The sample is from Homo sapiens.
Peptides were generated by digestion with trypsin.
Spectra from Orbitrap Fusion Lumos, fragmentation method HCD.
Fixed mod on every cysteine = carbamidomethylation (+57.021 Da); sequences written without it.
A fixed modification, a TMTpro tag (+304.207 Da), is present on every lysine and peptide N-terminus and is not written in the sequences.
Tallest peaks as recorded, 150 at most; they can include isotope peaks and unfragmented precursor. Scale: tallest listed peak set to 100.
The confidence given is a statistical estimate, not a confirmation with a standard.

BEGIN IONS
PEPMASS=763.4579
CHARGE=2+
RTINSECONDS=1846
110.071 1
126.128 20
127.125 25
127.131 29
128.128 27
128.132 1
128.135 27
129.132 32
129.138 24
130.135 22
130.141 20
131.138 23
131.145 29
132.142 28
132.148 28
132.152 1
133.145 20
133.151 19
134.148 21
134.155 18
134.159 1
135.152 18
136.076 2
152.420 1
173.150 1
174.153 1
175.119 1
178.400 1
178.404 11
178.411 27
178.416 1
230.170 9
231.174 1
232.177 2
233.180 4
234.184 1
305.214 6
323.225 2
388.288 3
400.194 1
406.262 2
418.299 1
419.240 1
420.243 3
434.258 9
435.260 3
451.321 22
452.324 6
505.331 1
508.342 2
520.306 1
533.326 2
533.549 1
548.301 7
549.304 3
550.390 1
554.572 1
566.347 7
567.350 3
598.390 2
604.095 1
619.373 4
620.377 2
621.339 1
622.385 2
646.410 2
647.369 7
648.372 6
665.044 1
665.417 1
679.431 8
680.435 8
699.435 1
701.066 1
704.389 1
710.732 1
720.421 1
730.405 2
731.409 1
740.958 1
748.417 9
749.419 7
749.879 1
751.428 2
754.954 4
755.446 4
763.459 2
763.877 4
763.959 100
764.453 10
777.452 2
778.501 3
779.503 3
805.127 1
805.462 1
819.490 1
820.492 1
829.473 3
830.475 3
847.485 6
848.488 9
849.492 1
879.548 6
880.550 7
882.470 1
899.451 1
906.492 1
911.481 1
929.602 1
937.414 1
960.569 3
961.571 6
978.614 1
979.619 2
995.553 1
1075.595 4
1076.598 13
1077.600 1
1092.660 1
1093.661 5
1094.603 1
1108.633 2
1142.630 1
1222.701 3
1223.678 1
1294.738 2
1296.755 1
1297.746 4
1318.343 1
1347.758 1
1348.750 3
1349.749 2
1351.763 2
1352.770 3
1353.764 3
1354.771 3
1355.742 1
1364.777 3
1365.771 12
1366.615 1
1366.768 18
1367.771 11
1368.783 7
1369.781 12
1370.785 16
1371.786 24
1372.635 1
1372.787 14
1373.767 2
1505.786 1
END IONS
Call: ENVTVLDK [very high]
Share of listed intensity explained: 58%; Cleavages seen: 7 of 7; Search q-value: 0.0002; From protein: Condensin-2 complex subunit G2 (NCAPG2, Q86XI2); Position in protein: 602-609; Organism: Homo sapiens; Neutral mass: 1524.901 Da
Fragment assignments:
126.128,reporter
127.125,reporter
127.131,reporter
128.128,reporter
128.132,reporter
128.135,reporter
129.132,reporter
129.138,reporter
130.135,reporter
130.141,reporter
131.138,reporter
131.145,reporter
132.142,reporter
132.148,reporter
132.152,reporter
133.145,reporter
133.151,reporter
134.148,reporter
134.155,reporter
134.159,reporter
135.152,reporter
305.214,whole tag
406.262,a1
434.258,b1
435.260,b1+i
451.321,y1
452.324,y1+i
520.306,a2
548.301,b2
549.304,b2+i
566.347,y2
567.350,y2+i
619.373,a3
620.377,a3+i
647.369,b3
648.372,b3+i
679.431,y3
720.421,a4
730.405,b4-H2O
731.409,b4-H2O+i
748.417,b4
749.419,b4+i
763.459,precursor^2
778.501,y4
779.503,y4+i
819.490,a5
820.492,a5+i
829.473,b5-H2O
830.475,b5-H2O+i
847.485,b5
879.548,y5
880.550,y5+i
960.569,b6
978.614,y6
1075.595,b7
1092.660,y7